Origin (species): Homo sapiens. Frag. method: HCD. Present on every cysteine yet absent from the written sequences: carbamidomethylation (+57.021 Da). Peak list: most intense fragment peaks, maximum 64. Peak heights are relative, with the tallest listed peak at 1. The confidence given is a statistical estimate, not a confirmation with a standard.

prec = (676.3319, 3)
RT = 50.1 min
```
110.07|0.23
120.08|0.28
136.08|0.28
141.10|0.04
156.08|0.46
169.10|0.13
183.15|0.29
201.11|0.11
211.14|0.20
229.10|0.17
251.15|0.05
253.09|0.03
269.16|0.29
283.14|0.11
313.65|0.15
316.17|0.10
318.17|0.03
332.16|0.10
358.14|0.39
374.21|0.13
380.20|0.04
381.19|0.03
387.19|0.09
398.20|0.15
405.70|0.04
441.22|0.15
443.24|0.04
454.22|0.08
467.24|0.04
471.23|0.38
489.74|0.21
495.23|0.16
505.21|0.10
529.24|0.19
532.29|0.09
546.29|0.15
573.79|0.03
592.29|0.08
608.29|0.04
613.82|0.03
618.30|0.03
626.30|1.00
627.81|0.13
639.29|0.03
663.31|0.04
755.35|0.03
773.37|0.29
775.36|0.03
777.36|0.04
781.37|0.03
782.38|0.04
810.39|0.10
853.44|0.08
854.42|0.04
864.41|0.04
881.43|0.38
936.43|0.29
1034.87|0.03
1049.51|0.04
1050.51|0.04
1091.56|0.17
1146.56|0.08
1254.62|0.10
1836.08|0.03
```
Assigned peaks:
m/z 156.08: y1
m/z 269.16: y2
m/z 398.20: y3
m/z 529.24: y4
m/z 626.30: y5
m/z 313.65: y5^2
m/z 773.37: y6
m/z 936.43: y7
m/z 1049.51: y8
m/z 1146.56: y9
m/z 573.79: y9^2
m/z 495.23: b4
m/z 592.29: b5
m/z 332.16: b6^2
m/z 810.39: b7
m/z 405.70: b7^2
m/z 881.43: b8
m/z 441.22: b8^2
m/z 489.74: b9^2
m/z 1091.56: b10
m/z 546.29: b10^2
m/z 1254.62: b11
m/z 627.81: b11^2
m/z 251.15: y2-H2O
m/z 380.20: y3-H2O
m/z 608.29: y5-H2O
m/z 755.35: y6-H2O
m/z 467.24: a4
m/z 141.10: int. PA-CO
m/z 169.10: int. PA
m/z 183.15: int. PL-CO
m/z 201.11: int. PM-CO
m/z 211.14: int. PL
m/z 229.10: int. PM
m/z 253.09: int. DH
m/z 316.17: int. PAF
m/z 358.14: int. PME
m/z 374.21: int. PLY
m/z 381.19: int. KDH
m/z 471.23: int. PMEL
m/z 505.21: int. FPME
m/z 110.07: imm(H)
m/z 120.08: imm(F)
m/z 136.08: imm(Y)
m/z 1050.51: y8 13C
Best match: NKDHPAFAPLYFPMELH
Confidence: confident, 99%
Mods: none
Theoretical neutral mass: 2025.9771 Da
Mass error: -1.6 ppm
Bonds covered: 13 of 16
Precursor neutral mass: 2025.974 Da